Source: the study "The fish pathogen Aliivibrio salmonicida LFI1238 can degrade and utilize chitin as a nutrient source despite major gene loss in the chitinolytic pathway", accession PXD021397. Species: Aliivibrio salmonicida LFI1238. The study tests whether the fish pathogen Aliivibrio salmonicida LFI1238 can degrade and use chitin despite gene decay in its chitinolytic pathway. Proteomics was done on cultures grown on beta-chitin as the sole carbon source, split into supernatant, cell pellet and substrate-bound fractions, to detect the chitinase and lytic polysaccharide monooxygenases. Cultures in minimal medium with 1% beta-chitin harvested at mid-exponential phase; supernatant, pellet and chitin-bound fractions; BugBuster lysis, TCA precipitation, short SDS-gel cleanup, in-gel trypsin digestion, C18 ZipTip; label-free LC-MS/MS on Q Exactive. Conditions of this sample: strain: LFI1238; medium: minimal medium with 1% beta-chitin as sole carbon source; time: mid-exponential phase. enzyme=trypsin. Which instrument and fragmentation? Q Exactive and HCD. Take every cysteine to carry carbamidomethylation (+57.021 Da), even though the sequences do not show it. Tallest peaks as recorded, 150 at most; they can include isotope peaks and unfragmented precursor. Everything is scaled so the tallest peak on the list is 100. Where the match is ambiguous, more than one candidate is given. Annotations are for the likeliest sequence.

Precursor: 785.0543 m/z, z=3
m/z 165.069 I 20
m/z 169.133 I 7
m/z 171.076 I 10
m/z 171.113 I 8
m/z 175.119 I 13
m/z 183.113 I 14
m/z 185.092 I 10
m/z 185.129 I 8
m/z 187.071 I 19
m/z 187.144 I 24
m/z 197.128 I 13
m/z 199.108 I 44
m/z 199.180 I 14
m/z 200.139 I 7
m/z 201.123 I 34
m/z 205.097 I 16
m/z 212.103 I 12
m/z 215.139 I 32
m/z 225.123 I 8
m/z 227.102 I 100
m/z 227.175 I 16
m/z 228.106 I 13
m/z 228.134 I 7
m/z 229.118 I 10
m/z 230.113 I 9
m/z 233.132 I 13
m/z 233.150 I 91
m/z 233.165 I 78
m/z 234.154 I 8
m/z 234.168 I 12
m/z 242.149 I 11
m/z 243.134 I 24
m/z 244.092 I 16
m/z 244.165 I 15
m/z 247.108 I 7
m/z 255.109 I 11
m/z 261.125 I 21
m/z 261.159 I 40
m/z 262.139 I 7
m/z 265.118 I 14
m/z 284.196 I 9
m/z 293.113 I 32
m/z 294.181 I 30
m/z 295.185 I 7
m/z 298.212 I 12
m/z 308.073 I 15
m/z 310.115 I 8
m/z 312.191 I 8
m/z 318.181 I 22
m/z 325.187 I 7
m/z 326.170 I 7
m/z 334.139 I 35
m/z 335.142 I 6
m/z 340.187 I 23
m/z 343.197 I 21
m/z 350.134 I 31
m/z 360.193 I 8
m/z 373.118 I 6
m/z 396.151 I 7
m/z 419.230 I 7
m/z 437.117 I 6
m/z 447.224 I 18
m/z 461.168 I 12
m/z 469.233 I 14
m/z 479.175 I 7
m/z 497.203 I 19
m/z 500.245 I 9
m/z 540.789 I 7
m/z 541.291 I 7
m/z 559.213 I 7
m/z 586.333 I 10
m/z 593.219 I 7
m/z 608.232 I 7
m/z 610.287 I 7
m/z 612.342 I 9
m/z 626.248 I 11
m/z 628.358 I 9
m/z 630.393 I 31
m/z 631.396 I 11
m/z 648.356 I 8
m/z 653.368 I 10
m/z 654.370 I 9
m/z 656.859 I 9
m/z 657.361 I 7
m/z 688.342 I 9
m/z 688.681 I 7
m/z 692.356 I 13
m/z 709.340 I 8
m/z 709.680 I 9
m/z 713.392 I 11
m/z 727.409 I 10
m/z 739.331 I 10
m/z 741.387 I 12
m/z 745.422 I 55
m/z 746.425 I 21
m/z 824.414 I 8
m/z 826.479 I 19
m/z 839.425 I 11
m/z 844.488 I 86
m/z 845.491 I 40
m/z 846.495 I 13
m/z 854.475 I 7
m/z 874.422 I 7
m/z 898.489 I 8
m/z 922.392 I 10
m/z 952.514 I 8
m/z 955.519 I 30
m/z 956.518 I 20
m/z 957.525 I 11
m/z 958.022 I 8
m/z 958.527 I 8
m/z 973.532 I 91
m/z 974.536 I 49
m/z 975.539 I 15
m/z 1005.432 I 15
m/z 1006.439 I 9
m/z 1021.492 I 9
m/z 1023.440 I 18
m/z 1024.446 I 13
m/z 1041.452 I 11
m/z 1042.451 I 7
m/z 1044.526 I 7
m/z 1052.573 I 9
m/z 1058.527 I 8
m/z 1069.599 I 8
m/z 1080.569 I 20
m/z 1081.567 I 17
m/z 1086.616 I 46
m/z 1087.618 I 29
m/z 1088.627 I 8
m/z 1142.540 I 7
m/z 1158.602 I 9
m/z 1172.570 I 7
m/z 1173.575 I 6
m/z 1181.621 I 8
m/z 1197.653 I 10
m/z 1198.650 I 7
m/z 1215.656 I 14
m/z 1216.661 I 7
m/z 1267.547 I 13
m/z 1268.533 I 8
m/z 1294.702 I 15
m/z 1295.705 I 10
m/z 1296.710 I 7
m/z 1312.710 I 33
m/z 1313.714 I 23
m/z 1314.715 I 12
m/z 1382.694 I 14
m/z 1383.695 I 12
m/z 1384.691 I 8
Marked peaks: 233.150 is y2 +TL; 630.393 is y5 +RLQ; 745.422 is y6 +D; 844.488 is y7 +V; 973.532 is y8 +E; 1086.616 is y9 +I; 1215.656 is y10 +E; 1312.710 is y11 +P; 656.859 is y11++; 261.159 is b2 +IF; 318.181 is b3 +G; 447.224 is b4 +E; 610.287 is b5 +Y; 739.331 is b6 +E; 1041.452 is b10; 1267.547 is b12 +PE; 215.139 is y2-H2O; 343.197 is y3-H2O; 727.409 is y6-H2O; 826.479 is y7-H2O; 955.519 is y8-H2O; 1197.653 is y10-H2O; 1294.702 is y11-H2O; 922.392 is b9-H2O; 1023.440 is b10-H2O; 233.165 is a2; 419.230 is a4; 171.113 is internal-TP-CO; 187.071 is internal-GE; 199.108 is internal-TP; 201.123 is internal-EV-CO; 205.097 is internal-FG; 212.103 is internal-QT-H2O; 225.123 is internal-EI-H2O; 227.102 is internal-PE; 229.118 is internal-EV; 230.113 is internal-QT; 242.149 is internal-LQ; 243.134 is internal-EI; 244.092 is internal-EGG; 265.118 is internal-EY-CO; 293.113 is internal-EY; 334.139 is internal-FGE; 340.187 is internal-PEI; 350.134 is internal-GEY; 479.175 is internal-GEYE; 497.203 is internal-FGEY; 500.245 is internal-EVDR; 228.106 is internal-PE isotope; 234.154 is y2 isotope; 234.168 is a2 isotope; 335.142 is internal-FGE isotope; 631.396 is y5 isotope; 657.361 is y11++ isotope; 746.425 is y6 isotope; 845.491 is y7 isotope; 846.495 is y7 2nd isotope; 956.518 is y8-H2O isotope; 957.525 is y8-H2O 2nd isotope; 958.527 is y8-H2O 3rd isotope; 974.536 is y8 isotope; 975.539 is y8 2nd isotope; 1024.446 is b10-H2O isotope; 1042.451 is b10 isotope; 1087.618 is y9 isotope; 1088.627 is y9 2nd isotope; 1198.650 is y10-H2O isotope; 1216.661 is y10 isotope; 1295.705 is y11-H2O isotope; 1296.710 is y11-H2O 2nd isotope; 1313.714 is y11 isotope; 1314.715 is y11 2nd isotope
Match: IFGEYEGGSTPEIEVDRLQTL
Confidence in the match: almost certain
Close rivals: -
Modifications: none | Formula: C104H161N25O37 | Calculated monoisotopic mass: 2352.1485 Da | Explained intensity: 68% | Backbone bonds with an ion: 13 of 20 | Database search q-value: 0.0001 | Protein's organism: Aliivibrio salmonicida | Measured neutral mass: 2352.141 Da | Order not fixed by the main ion series: I1-F2, G7-T10, R17-Q19, T20-L21